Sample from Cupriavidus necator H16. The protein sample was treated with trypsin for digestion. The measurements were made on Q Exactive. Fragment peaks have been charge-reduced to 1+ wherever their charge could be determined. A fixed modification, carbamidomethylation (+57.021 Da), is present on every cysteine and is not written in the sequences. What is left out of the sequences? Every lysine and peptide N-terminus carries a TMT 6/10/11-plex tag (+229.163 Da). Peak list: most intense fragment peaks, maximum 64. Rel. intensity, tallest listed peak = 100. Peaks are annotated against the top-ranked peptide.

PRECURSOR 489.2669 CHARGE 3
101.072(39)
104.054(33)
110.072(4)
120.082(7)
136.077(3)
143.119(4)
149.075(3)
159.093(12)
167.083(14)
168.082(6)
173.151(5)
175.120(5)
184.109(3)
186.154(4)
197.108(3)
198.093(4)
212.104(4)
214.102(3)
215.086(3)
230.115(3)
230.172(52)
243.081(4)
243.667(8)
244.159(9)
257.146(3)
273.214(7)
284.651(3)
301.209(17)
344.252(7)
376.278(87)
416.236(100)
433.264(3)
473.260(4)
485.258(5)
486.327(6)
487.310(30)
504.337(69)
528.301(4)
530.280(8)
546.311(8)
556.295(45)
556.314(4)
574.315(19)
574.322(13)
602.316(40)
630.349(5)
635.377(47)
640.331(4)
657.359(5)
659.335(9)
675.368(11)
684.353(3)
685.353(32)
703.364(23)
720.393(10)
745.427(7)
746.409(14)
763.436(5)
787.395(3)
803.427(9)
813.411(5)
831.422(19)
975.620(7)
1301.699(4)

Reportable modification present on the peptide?
No, none to report.

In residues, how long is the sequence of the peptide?
Number of residues: 8.

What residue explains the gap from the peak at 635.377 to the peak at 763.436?
A residue mass of 128.059, that of glutamine (Q), matches the observed gap of 128.059.

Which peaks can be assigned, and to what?
376.28: y(1)
504.34: y(2)
635.38: y(3)
763.44: y(4)
301.21: b(1)
416.24: b(2)
602.32: b(3)
703.36: b(4)
831.42: b(5)
486.33: y(2)-H2O
487.31: y(2)-NH3
244.16: y(2)-NH3++
745.43: y(4)-H2O
746.41: y(4)-NH3
685.35: b(4)-H2O
813.41: b(5)-H2O
273.21: a(1)
574.32: a(3)
675.37: a(4)
803.43: a(5)
212.10: internal TQ-H2O
230.12: internal TQ
101.07: Q immonium
104.05: M immonium
159.09: W immonium
230.17: intact tag

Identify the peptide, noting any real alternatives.
1. ADWTQMQK	secure

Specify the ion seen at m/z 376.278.
The identity of the m/z 376.278 peak is y(1): the last residue (K), charge 1+.